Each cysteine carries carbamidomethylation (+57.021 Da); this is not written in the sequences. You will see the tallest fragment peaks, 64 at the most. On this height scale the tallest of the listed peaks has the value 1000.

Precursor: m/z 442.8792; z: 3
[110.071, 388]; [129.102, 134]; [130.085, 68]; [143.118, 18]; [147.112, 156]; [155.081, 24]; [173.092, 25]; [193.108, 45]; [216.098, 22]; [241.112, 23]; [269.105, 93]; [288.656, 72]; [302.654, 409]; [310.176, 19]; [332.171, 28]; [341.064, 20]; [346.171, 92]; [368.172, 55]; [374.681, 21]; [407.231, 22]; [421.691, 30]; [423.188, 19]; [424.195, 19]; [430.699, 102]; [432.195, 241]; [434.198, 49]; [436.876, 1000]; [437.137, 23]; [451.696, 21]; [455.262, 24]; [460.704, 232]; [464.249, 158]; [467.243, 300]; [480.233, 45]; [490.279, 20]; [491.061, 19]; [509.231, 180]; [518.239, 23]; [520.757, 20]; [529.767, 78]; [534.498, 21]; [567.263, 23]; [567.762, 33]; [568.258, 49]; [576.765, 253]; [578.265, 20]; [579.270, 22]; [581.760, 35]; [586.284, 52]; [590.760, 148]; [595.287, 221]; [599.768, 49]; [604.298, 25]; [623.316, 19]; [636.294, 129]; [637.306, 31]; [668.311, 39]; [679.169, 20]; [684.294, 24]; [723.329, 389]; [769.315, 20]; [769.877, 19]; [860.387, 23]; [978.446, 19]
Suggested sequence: HMVVHSGDGPYK
Reliability: secure, 99%
Mods: none
Calculated mass: 1325.6187 Da
Explained intensity: 83%
Observed mass: 1325.616 Da
Order taken from the database: none
Marked peaks: 110.071 = immonium H, 129.102 = y1-H2O, 130.085 = y1-NH3, 147.112 = y1, 155.081 = int GP, 241.112 = a2, 269.105 = b2, 302.654 = b5(2+), 310.176 = y2, 346.171 = b6(2+), 368.172 = b3, 374.681 = b7(2+), 407.231 = y3, 421.691 = y8-H2O(2+), 423.188 = b8-H2O(2+), 430.699 = y8(2+), 432.195 = b8(2+), 436.876 = parent-H2O(3+), 451.696 = b9-H2O(2+), 460.704 = b9(2+), 464.249 = y4, 467.243 = b4, 480.233 = y9(2+), 509.231 = b10(2+), 520.757 = y10-H2O(2+), 529.767 = y10(2+), 579.270 = y5, 581.760 = b11-H2O(2+), 586.284 = b5-H2O, 590.760 = b11(2+), 595.287 = y11(2+), 604.298 = b5, 636.294 = y6, 723.329 = y7, 860.387 = y8

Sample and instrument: The sample: run type: standard. Ion dissociation was performed by HCD. No biological sample was used; the peptides were synthesised.